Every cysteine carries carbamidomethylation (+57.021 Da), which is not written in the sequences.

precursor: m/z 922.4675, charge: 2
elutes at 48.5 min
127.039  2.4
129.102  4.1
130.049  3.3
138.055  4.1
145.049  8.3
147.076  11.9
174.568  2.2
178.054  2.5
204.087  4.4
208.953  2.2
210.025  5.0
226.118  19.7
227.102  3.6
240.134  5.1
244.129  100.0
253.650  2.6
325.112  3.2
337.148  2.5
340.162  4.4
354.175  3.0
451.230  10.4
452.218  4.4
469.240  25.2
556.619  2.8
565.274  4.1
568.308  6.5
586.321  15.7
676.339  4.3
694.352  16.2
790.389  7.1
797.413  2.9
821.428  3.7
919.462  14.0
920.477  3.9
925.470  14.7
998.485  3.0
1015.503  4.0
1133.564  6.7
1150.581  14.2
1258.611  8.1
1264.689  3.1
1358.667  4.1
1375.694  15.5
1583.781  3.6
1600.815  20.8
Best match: LSEKQPNQPQPQPQPQ (90%)
Modifications: none
Calculated monoisotopic mass: 1842.9224 Da
Mass error: -1.1 ppm
Matched intensity: 82%
Bonds covered: 7 of 15
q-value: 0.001
Termini: one end was not made by the enzyme
Peaks accounted for: 130.049 [y1-NH3], 147.076 [y1], 226.118 [y2-H2O], 227.102 [y2-NH3], 244.129 [y2], 340.162 [int. QPN], 354.175 [y3-H2O], 451.230 [y4-H2O], 452.218 [y4-NH3], 469.240 [y4], 565.274 [int. PNQPQ], 568.308 [b5-H2O], 586.321 [b5], 676.339 [int. PQPQPQ], 694.352 [y6], 797.413 [b7], 919.462 [y8], 925.470 [b8], 1133.564 [b10-NH3], 1150.581 [b10], 1258.611 [y11], 1358.667 [b12-NH3], 1375.694 [b12], 1583.781 [b14-NH3], 1600.815 [b14]

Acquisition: The analysed material came from Arabidopsis thaliana. The sample: material: seedlings, GFP immunoprecipitate. Peptides were produced with trypsin as the protease. Analysis was carried out on Q Exactive Plus.